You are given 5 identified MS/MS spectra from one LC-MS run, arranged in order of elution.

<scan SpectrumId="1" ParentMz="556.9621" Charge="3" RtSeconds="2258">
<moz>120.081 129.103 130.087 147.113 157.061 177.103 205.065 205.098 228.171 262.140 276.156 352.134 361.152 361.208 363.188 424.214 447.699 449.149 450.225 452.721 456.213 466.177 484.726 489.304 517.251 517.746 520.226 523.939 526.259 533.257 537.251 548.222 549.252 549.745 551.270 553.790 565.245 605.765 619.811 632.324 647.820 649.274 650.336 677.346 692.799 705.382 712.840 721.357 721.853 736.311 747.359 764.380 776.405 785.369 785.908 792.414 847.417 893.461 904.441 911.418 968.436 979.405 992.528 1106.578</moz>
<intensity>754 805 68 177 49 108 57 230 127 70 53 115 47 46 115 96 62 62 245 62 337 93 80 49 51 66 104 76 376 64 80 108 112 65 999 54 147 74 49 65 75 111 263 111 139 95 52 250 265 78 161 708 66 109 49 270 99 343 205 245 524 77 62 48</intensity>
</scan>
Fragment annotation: y1 at 147.11, y2 at 262.14, y3 at 361.21, y4 at 489.30, y6 at 705.38, y7 at 792.41, y8 at 893.46, y9 at 992.53, y10 at 1106.58, y10^2+ at 553.79, y12^2+ at 647.82, y13^2+ at 721.36, y14^3+ at 523.94, b2 at 228.17, b6 at 677.35, b7 at 776.41, y1-H2O at 129.10, y1-NH3 at 130.09, y13-NH3^2+ at 712.84, b10-NH3^2+ at 517.75, Imm-F at 120.08, y13^2+ iso1 at 721.85
ID: VKFGMNVTSSEKVDK
Probability correct: 99%

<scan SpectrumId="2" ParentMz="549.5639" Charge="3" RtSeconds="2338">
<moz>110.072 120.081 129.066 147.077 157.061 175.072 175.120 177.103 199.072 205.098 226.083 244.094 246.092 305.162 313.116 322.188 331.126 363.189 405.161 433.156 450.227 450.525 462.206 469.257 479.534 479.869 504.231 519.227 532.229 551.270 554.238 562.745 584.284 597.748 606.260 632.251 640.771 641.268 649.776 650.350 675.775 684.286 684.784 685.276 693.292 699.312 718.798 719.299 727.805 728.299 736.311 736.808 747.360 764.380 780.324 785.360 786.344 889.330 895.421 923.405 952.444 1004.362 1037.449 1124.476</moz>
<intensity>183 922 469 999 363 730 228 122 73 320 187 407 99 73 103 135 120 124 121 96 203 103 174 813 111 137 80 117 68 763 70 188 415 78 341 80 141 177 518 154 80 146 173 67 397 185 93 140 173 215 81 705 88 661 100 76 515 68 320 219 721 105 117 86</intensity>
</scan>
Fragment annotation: y1 at 175.12, y2 at 322.19, y3 at 469.26, y4 at 584.28, y5 at 699.31, y6 at 786.34, y7 at 923.41, y7^2+ at 462.21, y8 at 1037.45, y8^2+ at 519.23, y9 at 1124.48, y9^2+ at 562.75, y10^2+ at 606.26, y11^2+ at 649.78, y12^2+ at 693.29, y13^2+ at 736.81, y14^2+ at 780.32, b2 at 175.07, y2-NH3 at 305.16, y10-NH3^2+ at 597.75, y11-H2O^2+ at 640.77, y11-NH3^2+ at 641.27, y12-H2O^2+ at 684.29, y12-NH3^2+ at 684.78, y13-H2O^2+ at 727.81, y13-NH3^2+ at 728.30, b2-H2O at 157.06, b3-H2O at 244.09, b4-H2O at 331.13, a2 at 147.08, Imm-H at 110.07, Imm-F at 120.08
ID: SSSSSSSNHSDN[Deamidated]FFR
Probability correct: 99%
Probable second peptide in the scan: FGMNVTSSEK, 2+, precursor 550.26. Ions: b2 at 205.10, y3 at 363.19, y5 at 551.27, y7 at 764.38, y8 at 895.42, y9 at 952.44

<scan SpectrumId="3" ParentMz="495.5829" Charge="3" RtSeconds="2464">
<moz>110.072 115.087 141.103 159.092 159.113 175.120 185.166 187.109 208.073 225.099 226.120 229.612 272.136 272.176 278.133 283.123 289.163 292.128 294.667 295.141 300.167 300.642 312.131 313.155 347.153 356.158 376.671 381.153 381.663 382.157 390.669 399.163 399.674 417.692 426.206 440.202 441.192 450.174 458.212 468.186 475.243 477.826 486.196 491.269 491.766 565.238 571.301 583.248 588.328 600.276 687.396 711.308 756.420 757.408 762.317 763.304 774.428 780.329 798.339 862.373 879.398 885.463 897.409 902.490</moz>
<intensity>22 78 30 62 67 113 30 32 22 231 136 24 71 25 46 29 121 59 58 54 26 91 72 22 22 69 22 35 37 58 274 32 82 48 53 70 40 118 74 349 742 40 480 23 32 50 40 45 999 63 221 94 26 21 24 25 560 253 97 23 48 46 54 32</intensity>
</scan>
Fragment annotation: y1 at 175.12, y2 at 289.16, y3 at 475.24, y4 at 588.33, y4^2+ at 294.67, y5 at 687.40, y6 at 774.43, y7 at 902.49, b2 at 225.10, b3 at 312.13, b4 at 399.16, b5 at 486.20, b6 at 583.25, b6^2+ at 292.13, b7 at 711.31, b7^2+ at 356.16, b8 at 798.34, b8^2+ at 399.67, b9 at 897.41, y2-NH3 at 272.14, y3-NH3 at 458.21, y3-NH3^2+ at 229.61, y4-NH3 at 571.30, y6-H2O at 756.42, y6-NH3 at 757.41, y7-NH3 at 885.46, y8-H2O^2+ at 491.27, y8-NH3^2+ at 491.77, b4-H2O at 381.15, b5-H2O at 468.19, b6-H2O at 565.24, b6-H2O^2+ at 283.12, b7-H2O^2+ at 347.15, b8-H2O at 780.33, b8-H2O^2+ at 390.67, b9-H2O at 879.40, b9-H2O^2+ at 440.20, internal SV-CO at 159.11, internal SV at 187.11, internal PQ at 226.12, internal SPQ-H2O at 295.14, internal SPQ at 313.16, Imm-H at 110.07, Imm-W at 159.09
ID: SHSSSPQSVLWNR
Probability correct: 99%

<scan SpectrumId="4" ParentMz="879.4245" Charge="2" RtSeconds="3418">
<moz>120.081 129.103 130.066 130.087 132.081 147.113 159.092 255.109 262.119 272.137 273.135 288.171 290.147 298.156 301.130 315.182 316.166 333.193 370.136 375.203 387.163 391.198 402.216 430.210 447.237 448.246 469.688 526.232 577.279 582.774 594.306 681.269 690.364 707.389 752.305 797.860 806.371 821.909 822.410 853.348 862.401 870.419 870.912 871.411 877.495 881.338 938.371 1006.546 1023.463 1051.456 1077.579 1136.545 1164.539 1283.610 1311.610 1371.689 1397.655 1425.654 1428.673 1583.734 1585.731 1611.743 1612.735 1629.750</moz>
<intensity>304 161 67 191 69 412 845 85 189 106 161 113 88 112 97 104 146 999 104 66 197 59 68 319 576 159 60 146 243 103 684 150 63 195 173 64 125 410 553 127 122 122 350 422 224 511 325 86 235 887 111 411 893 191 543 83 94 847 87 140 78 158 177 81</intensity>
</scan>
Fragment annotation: y1 at 147.11, y2 at 333.19, y3 at 447.24, y4 at 594.31, y5 at 707.39, y7 at 877.50, y8 at 1006.55, y9 at 1077.58, y11 at 1371.69, y13^2+ at 821.91, b2 at 272.14, b3 at 387.16, b5 at 681.27, b6 at 752.31, b8 at 938.37, b8^2+ at 469.69, b9 at 1051.46, b9^2+ at 526.23, b10 at 1164.54, b10^2+ at 582.77, b11 at 1311.61, b12 at 1425.65, b13 at 1611.74, b13^2+ at 806.37, y1-H2O at 129.10, y1-NH3 at 130.09, y2-H2O at 315.18, y2-NH3 at 316.17, y3-NH3 at 430.21, y4-NH3 at 577.28, y5-NH3 at 690.36, b2-NH3 at 255.11, b3-NH3 at 370.14, b13-NH3^2+ at 797.86, a9 at 1023.46, a10 at 1136.55, a11 at 1283.61, a12 at 1397.66, a13 at 1583.73, precursor-H2O^2+ at 870.42, precursor-NH3^2+ at 870.91, internal FN at 262.12, internal NW-CO at 273.14, internal NW at 301.13, internal IFN at 375.20, Imm-F at 120.08, Imm-W at 159.09, y13^2+ iso1 at 822.41, precursor-NH3^2+ iso1 at 871.41, b13 iso1 at 1612.74
ID: DRDYMAEGLIFNWK
Probability correct: 99%

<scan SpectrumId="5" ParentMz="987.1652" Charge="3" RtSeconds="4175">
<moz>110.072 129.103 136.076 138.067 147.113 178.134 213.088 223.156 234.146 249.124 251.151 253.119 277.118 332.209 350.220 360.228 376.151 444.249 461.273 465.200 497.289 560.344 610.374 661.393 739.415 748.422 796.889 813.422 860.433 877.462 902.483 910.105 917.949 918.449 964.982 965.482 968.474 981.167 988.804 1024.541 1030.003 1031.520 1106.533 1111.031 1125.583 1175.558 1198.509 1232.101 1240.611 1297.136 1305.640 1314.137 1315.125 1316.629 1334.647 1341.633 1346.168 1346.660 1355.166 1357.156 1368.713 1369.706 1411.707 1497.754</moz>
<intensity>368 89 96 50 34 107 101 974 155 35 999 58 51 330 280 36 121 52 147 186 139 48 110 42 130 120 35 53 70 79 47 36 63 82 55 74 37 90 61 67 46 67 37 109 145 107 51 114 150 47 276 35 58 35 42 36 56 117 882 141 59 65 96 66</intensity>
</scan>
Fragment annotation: y1 at 147.11, y2 at 234.15, y4 at 461.27, y5 at 560.34, y6 at 661.39, y7 at 748.42, y8 at 877.46, y9 at 1024.54, y10 at 1125.58, y11 at 1240.61, y12 at 1368.71, y13 at 1497.75, y14^2+ at 813.42, y17^2+ at 964.98, y19^2+ at 1111.03, y20^2+ at 1175.56, y21^2+ at 1232.10, y22^2+ at 1305.64, y23^2+ at 1355.17, y24^2+ at 1411.71, b2 at 251.15, b3 at 350.22, b4 at 497.29, b5 at 610.37, b6 at 739.42, b7 at 902.48, b8 at 1031.52, b11 at 1334.65, b14^2+ at 860.43, b15^2+ at 917.95, b16^2+ at 968.47, b18^2+ at 1106.53, b22^2+ at 1314.14, y1-H2O at 129.10, y4-NH3 at 444.25, y23-H2O^2+ at 1346.17, y23-NH3^2+ at 1346.66, b3-H2O at 332.21, b11-H2O at 1316.63, a2 at 223.16, precursor-H2O^3+ at 981.17, internal TF at 249.12, internal FE at 277.12, internal IVF at 360.23, internal TFES at 465.20, Imm-H at 110.07, Imm-Y at 136.08, b15^2+ iso1 at 918.45, y17^2+ iso1 at 965.48, y12 iso1 at 1369.71
ID: HIVFLEYESSEKEKDTFESTVQVSK
Probability correct: 99%

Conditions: The sample was sourced from Homo sapiens. The proteins underwent trypsin digestion. Fragmentation technique: HCD.